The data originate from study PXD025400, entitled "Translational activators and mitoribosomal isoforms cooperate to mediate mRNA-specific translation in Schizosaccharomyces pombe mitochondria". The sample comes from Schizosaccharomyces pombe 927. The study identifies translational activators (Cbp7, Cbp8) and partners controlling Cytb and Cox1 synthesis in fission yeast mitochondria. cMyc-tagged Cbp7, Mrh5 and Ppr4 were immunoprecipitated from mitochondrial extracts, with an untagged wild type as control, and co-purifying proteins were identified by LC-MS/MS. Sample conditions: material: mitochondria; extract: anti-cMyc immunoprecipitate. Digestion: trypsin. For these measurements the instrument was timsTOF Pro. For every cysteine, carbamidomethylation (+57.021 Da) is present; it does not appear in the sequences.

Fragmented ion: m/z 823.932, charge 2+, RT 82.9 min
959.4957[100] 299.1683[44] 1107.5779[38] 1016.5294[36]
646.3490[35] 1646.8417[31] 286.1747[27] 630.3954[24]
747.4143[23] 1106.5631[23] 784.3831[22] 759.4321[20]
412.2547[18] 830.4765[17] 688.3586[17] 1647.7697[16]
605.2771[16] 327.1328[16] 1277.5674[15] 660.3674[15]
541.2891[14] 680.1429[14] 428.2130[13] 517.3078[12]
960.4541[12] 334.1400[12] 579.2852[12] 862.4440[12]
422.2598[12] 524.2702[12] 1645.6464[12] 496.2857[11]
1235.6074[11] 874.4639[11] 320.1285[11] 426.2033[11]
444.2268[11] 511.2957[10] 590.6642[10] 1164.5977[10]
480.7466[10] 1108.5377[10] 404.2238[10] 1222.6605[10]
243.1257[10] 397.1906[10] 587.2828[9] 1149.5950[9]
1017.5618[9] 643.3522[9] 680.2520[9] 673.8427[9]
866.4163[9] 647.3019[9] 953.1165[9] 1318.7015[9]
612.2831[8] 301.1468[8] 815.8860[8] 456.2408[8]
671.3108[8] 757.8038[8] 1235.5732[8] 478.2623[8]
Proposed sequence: AQVIEFPDGPATFVR
P(correct): 90%
Other candidates: none close
Mods: none
Molecular formula: C76H115N19O22
Calculated monoisotopic mass: 1645.8464 Da
Bond coverage: 6 of 14
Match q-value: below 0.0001
Observed mass: 1645.849 Da
Peak assignments: 299.1683 is b3, 404.2238 is y3-NH3, 412.2547 is b4, 524.2702 is b5-NH3, 541.2891 is b5, 660.3674 is a6, 688.3586 is b6, 747.4143 is y7, 862.4440 is y8, 959.4957 is y9, 1106.5631 is y10, 1108.5377 is b11-NH3, 1235.6074 is y11
Likely co-fragmented peptide: SVVAQFDAAELITQR (2+), giving 286.1747 is b3, 517.3078 is y4, 630.3954 is y5, 759.4321 is y6, 830.4765 is y7, 1016.5294 is y9